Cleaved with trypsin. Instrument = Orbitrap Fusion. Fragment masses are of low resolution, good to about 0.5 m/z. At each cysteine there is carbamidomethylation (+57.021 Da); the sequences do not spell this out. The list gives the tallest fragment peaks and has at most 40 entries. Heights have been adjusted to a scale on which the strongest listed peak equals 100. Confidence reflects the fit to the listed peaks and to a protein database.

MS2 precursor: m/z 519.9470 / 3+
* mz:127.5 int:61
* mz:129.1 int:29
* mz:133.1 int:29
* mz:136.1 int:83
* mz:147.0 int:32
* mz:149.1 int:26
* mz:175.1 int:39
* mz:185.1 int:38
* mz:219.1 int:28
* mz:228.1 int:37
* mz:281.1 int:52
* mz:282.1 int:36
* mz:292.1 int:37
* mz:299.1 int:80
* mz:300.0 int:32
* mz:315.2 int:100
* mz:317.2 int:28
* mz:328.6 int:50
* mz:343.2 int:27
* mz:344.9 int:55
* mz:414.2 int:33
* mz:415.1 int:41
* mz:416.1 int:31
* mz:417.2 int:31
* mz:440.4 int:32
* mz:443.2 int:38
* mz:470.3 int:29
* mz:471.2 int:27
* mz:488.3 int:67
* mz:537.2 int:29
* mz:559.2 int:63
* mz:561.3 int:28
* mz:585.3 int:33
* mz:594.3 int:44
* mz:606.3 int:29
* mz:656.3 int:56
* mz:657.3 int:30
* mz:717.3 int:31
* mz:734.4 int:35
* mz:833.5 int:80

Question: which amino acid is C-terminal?
K, lysine.

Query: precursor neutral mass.
Taking the proton mass 1.00728 off the m/z and then multiplying by 3 gives 1556.819 Da.

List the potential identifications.
1) GPDDGGLIVQYKPAK, confident, 99%

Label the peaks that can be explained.
129.1 [y1-18] | 136.1 [imm(Y)] | 147.0 [y1] | 315.2 [y3] | 417.2 [y7^2+] | 443.2 [y4] | 559.2 [y10^2+] | 606.3 [y5] | 734.4 [y6] | 833.5 [y7]

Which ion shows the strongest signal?
mz=315.2; ion=y3; description=the last 3 residues (PAK), charge 1+

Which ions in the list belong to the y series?
y1, y3, y4, y5, y6, y7 and y10.

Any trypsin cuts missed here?
It has none.